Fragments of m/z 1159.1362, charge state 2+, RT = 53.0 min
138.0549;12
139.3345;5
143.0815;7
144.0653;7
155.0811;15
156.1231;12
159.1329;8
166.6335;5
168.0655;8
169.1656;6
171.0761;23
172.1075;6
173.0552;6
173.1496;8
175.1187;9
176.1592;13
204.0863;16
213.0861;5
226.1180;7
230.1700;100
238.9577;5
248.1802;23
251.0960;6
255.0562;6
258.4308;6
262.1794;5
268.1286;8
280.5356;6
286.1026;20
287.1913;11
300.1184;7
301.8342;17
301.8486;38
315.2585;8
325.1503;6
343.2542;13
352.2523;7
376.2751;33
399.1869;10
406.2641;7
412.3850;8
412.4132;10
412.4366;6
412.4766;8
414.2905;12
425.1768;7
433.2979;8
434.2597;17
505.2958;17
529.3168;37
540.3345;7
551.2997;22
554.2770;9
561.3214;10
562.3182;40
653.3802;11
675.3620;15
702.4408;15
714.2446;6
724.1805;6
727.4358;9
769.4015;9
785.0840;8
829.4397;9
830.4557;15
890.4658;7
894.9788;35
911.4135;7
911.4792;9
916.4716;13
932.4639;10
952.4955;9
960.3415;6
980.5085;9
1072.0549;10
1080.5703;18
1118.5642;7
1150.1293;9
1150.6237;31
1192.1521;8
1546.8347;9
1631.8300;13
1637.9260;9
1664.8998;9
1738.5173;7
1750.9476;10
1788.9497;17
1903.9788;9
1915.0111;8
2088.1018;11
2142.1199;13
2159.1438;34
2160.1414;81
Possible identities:
1. [TMT6plex]-LADELK[TMT6plex]QEQENYK[TMT6plex] with a sodium ion in place of a proton (+21.982 Da) (unlocalised): very likely
Neutral mass: 2316.258 Da
Labelled peaks:
- y1, 376.28
- y3, 653.38
- y5, 932.46
- y8, 1546.83
- y9++, 830.46
- y10, 1788.95
- y10++, 894.98
- y11, 1903.98
- y11++, 952.50
- b1, 343.25
- b2, 414.29
- b3, 529.32
- b10, 1664.90
- a1, 315.26
- p-H2O++, 1150.13
- p-NH3++, 1150.62
- whole tag, 230.17

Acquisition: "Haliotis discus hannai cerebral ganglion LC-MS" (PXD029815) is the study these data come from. The sample was obtained from Haliotis discus hannai. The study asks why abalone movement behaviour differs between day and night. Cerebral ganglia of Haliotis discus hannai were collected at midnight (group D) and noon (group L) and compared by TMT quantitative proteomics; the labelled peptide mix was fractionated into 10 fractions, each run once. The sample: run type: fraction series; material: cerebral ganglion; time of day: 00:00 (group D) and 12:00 (group L) mixed in TMT set. Protein digestion was performed with trypsin. Instrument and fragmentation method: LTQ FT, HCD.